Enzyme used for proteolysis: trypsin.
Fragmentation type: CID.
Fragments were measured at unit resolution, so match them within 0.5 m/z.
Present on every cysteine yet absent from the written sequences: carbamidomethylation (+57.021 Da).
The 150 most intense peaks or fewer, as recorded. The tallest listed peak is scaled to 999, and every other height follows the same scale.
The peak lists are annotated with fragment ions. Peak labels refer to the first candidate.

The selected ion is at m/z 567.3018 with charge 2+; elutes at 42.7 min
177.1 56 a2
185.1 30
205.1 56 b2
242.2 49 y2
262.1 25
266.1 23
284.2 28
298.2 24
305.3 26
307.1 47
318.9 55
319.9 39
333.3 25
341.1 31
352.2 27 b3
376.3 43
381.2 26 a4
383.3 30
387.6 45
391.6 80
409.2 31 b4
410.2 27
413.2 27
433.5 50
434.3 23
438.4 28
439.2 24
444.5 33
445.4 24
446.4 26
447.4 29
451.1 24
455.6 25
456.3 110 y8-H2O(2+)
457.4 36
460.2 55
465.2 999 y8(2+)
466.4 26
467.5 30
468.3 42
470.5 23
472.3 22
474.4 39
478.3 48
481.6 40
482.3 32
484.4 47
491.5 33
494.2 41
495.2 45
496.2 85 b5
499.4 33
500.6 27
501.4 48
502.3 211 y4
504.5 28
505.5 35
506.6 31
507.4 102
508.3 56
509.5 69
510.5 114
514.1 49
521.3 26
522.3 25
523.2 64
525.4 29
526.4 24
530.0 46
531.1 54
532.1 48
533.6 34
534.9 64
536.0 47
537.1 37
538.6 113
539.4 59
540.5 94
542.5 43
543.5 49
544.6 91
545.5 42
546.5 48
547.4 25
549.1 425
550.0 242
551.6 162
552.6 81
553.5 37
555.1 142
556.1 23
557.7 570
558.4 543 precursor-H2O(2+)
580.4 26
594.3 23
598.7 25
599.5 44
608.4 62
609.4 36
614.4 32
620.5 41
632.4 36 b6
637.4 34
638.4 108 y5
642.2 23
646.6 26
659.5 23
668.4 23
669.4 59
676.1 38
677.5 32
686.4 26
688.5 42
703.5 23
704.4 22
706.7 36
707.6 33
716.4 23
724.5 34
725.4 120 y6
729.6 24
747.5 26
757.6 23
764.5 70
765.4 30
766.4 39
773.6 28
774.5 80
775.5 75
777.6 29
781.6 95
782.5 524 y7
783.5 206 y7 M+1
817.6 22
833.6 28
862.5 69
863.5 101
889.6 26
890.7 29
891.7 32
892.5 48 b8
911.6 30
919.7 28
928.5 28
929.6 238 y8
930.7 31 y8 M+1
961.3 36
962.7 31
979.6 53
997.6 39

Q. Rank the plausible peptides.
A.
  GFFGSK[Label:13C(6)15N(2)]PYSK[Label:13C(6)15N(2)], probability 99%

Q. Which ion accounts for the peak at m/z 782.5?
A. The peak at m/z 782.5 is the ion y7, which here means the last 7 residues (GSKPYSK), charge 1+.

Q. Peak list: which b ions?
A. b2, b3, b4, b5, b6 and b8.